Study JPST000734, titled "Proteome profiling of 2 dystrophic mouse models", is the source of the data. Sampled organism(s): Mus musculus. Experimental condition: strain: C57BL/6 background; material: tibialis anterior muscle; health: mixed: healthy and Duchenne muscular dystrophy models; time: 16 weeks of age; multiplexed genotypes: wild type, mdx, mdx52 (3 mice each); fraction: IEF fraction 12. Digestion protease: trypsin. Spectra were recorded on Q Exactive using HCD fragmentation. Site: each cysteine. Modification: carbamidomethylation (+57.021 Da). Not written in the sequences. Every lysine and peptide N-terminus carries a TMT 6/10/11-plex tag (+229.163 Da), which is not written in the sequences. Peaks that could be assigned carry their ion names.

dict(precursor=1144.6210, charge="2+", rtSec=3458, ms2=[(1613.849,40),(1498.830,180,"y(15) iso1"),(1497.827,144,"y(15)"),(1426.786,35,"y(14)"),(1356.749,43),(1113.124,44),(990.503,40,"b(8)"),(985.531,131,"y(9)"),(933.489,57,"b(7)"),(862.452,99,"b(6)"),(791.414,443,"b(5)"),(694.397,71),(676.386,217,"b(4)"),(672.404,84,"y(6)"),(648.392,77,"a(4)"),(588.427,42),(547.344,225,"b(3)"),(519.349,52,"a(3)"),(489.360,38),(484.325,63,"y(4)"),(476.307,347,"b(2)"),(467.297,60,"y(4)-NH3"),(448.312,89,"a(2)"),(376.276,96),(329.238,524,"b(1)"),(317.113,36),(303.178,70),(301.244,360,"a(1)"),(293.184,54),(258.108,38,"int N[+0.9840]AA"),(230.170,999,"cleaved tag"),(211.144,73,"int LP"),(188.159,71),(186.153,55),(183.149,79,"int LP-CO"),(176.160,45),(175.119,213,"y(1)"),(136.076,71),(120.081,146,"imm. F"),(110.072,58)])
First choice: VFAEN[+0.9840]AAGLSLPSETSPLVR - 99%
Theoretical neutral mass: 2287.2263 Da
Matched intensity: 85%
Cleavages seen: 12 of 19
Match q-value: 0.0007
Protein match: Titin (Ttn, A2ASS6)
Organism: Mus musculus
Order taken from the database: L9-L11, P12-E14, T15-S16, P17-V19